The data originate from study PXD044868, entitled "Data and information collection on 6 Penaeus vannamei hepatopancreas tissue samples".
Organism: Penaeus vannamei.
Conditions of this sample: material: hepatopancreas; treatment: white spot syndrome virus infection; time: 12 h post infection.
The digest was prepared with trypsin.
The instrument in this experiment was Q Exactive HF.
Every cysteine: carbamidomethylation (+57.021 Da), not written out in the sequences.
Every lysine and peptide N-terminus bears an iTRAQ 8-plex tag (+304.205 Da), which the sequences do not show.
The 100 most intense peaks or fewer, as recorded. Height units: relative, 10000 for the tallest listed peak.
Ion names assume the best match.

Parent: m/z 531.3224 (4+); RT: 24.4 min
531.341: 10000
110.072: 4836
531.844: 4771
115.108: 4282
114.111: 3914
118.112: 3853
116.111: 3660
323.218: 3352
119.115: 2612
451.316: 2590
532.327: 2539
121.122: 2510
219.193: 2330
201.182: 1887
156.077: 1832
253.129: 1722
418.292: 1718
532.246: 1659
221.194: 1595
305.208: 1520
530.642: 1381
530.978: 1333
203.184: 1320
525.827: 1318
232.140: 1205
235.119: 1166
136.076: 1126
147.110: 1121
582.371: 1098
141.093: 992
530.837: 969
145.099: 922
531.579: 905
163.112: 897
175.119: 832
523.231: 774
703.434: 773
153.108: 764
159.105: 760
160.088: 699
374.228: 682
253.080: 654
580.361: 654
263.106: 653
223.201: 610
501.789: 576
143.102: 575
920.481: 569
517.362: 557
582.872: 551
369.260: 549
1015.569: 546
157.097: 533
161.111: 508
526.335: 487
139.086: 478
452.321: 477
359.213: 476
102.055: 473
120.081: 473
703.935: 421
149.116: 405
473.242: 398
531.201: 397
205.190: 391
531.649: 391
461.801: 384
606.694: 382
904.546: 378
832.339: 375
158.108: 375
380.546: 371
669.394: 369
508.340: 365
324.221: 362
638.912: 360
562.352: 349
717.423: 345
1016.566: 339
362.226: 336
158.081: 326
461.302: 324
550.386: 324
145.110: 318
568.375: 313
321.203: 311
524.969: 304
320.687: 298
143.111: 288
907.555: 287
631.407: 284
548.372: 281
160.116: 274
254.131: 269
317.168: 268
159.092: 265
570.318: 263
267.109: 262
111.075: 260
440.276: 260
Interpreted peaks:
451.32,y1+
580.36,y2+
717.42,y3+
359.21,y3++
369.26,b1++
461.80,b3++
525.83,b4++
582.37,b5++
638.91,b6++
703.43,b7++
562.35,y2-H2O+
102.06,E immonium
110.07,H immonium
114.11,tag reporter
115.11,tag reporter
116.11,tag reporter
118.11,tag reporter
119.12,tag reporter
121.12,tag reporter
111.08,H immonium iso1
452.32,y1+ iso1
582.87,b5++ iso1
703.94,b7++ iso1
Possible identities: {"KGQQLIEHEK": "very strong"}
Molecular formula: C73[13C]21H160N25[15N]3O26; Theoretical neutral mass: 2121.2674 Da; Error: -3.3 ppm; Share of listed intensity explained: 34%; Bond coverage: 8 of 9; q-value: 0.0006; From protein: Putative hsp90 co-chaperone Cdc37 (C7M84_004166, A0A3R7MBC6); Precursor neutral mass: 2121.260 Da; Order taken from the database: G2-Q3